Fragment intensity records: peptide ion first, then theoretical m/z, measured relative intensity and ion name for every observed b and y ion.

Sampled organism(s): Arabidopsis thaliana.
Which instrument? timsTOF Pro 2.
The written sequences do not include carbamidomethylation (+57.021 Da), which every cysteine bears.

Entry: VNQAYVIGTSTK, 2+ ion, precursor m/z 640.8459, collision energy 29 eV
#1 335.1925(44) <y3>
#2 342.1772(26) <b3>
#3 413.2143(25) <b4>
#4 493.2617(31) <y5>
#5 576.2776(38) <b5>
#6 606.3457(36) <y6>
#7 675.3461(20) <b6>
#8 705.4141(36) <y7>
#9 845.4516(4) <b8>
#10 868.4775(100) <y8>
#11 939.5146(32) <y9>
#12 1067.5731(44) <y10>
#13 1181.6161(10) <y11>

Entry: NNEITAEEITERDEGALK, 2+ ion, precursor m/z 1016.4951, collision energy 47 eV
#1 229.0931(99) <b2>
#2 260.1969(99) <y2>
#3 358.1357(95) <b3>
#4 388.2554(32) <y4>
#5 471.2198(100) <b4>
#6 572.2675(54) <b5>
#7 788.4261(51) <y7>
#8 1018.5164(70) <y9>
#9 1244.5641(7) <b11>
#10 1460.7228(63) <y13>

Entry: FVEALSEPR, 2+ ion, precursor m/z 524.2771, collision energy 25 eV
#1 247.1441(75) <b2>
#2 272.1717(92) <y2>
#3 376.1867(55) <b3>
#4 401.2143(54) <y3>
#5 488.2463(71) <y4>
#6 601.3304(57) <y5>
#7 672.3675(42) <y6>
#8 801.4101(100) <y7>
#9 900.4785(25) <y8>

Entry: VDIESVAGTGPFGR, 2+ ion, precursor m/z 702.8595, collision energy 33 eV
#1 457.2293(28) <b4>
#2 476.2616(34) <y4>
#3 533.2831(41) <y5>
#4 634.3307(100) <y6>
#5 691.3522(55) <y7>
#6 714.3668(31) <b7>
#7 762.3893(64) <y8>
#8 771.3883(36) <b8>
#9 861.4577(58) <y9>
#10 948.4897(21) <y10>
#11 1077.5323(70) <y11>
#12 1190.6165(57) <y12>

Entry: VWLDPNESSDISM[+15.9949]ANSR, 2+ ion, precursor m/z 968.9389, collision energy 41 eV
#1 399.2391(77) <b3>
#2 514.2660(53) <b4>
#3 681.2985(71) <y6>
#4 725.3617(67) <b6>
#5 854.4043(100) <b7>
#6 996.4415(69) <y9>
#7 1212.5161(25) <y11>
#8 1256.5793(100) <b11>
#9 1423.6118(59) <y13>
#10 1538.6388(44) <y14>
#11 1651.7228(20) <y15>